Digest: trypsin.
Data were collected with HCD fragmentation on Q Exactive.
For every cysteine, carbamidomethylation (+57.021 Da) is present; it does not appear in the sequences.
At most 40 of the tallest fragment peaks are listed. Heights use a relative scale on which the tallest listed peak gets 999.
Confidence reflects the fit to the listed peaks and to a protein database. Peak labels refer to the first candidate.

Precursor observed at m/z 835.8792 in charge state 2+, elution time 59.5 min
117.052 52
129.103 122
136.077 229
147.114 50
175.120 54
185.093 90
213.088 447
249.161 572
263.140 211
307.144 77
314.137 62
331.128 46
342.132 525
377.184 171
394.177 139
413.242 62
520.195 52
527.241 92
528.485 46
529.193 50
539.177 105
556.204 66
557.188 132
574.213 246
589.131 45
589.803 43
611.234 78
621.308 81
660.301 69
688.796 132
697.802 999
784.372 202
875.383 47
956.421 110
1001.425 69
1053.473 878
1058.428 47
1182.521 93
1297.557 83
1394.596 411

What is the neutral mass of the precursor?
That works out to 1669.744 Da: (m/z − 1.00728) × 2.

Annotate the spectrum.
[(147.114, "y1 +K"), (307.144, "y2 +C"), (394.177, "y3 +S"), (621.308, "y5 +NI"), (784.372, "y6 +Y"), (956.421, "y8 +GD"), (1053.473, "y9 +P"), (527.241, "y9++"), (1182.521, "y10 +E"), (263.140, "b2 +YV"), (129.103, "y1-H2O"), (660.301, "internal PGDYNI"), (136.077, "immonium Y")]

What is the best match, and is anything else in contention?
{"YVPEEPGDYNISCK": 0.99}

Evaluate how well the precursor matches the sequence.
Computed m/z 835.8720, giving +8.6 ppm error.